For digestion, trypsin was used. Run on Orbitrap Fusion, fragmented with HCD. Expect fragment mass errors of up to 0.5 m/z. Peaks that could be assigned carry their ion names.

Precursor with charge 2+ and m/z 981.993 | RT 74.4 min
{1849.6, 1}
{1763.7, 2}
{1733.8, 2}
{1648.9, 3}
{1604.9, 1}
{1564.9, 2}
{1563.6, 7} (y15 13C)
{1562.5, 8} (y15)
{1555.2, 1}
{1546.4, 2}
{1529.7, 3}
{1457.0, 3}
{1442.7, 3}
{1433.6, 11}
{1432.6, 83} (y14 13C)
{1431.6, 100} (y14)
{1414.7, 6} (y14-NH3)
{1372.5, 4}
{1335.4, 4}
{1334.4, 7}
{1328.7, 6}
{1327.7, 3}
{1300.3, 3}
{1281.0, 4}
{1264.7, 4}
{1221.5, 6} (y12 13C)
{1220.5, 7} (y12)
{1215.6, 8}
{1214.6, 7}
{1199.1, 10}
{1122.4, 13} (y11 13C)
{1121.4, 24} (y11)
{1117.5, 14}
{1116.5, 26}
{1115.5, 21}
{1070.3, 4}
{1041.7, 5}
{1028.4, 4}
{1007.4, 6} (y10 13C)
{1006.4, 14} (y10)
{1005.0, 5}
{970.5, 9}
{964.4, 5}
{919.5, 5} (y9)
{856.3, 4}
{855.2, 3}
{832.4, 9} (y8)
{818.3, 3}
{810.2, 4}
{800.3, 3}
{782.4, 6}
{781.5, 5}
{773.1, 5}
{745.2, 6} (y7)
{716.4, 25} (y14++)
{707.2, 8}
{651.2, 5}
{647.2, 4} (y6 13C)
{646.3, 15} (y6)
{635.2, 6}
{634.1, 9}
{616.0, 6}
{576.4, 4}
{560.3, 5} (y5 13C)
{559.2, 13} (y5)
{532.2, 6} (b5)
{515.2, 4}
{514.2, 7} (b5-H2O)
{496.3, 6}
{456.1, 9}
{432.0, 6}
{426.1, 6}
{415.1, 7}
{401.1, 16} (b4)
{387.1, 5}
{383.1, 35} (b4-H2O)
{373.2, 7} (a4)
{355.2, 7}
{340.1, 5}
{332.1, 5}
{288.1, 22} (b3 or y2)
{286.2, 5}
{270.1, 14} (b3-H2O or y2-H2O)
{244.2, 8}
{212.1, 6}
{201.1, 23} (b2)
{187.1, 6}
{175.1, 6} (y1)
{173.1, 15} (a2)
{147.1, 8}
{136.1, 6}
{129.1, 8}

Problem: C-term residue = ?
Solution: R, that is, arginine.

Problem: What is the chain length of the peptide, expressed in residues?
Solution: Peptide length = 19 residues.

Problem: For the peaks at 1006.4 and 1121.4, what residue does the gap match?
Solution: It works out to 115.0, which fits aspartate (D) (residue mass 115.0).

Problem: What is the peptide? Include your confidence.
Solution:
* TVSLMPNVDSSSVSPSSIR (95%)